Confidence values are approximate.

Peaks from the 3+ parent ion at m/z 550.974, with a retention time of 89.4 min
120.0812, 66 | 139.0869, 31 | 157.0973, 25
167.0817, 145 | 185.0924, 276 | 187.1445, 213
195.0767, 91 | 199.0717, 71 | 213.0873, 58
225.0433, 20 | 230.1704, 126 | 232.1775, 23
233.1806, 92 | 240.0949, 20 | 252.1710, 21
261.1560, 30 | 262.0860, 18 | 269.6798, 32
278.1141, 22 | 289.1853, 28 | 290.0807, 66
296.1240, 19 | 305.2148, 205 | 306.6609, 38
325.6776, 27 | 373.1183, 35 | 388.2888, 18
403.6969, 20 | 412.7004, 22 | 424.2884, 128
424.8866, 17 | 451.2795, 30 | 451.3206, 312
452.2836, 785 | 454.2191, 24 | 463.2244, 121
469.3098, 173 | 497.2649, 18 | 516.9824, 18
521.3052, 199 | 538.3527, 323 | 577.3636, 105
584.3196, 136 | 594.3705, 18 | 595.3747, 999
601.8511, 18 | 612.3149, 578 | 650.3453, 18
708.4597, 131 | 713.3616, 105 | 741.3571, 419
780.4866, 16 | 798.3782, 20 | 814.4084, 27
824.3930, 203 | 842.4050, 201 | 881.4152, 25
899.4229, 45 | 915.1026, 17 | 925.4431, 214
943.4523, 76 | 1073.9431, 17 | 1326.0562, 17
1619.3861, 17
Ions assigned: 120.0812 = immonium F; 262.0860 = internal-C[Carbamidomethyl]E-CO; 269.6798 = y2(2+); 289.1853 = y3-H2O(2+); 290.0807 = internal-C[Carbamidomethyl]E; 305.2148 = intact tag; 424.2884 = a1; 451.3206 = y1; 452.2836 = b1; 538.3527 = y2; 577.3636 = y3-H2O; 584.3196 = a2; 595.3747 = y3; 612.3149 = b2; 708.4597 = y4; 713.3616 = a3; 741.3571 = b3; 814.4084 = a4; 824.3930 = b4-H2O; 842.4050 = b4; 925.4431 = b5-H2O; 943.4523 = b5
Suggested sequence: [TMTpro]-FC[Carbamidomethyl]ETTIGSK[TMTpro]
Chance of being right: 99%
Share of listed intensity explained: 69%

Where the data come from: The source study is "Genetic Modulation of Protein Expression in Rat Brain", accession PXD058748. The sample material stems from Rattus norvegicus. The sample: material: whole brain. The proteins were cleaved with trypsin. These are HCD spectra acquired on Orbitrap Fusion.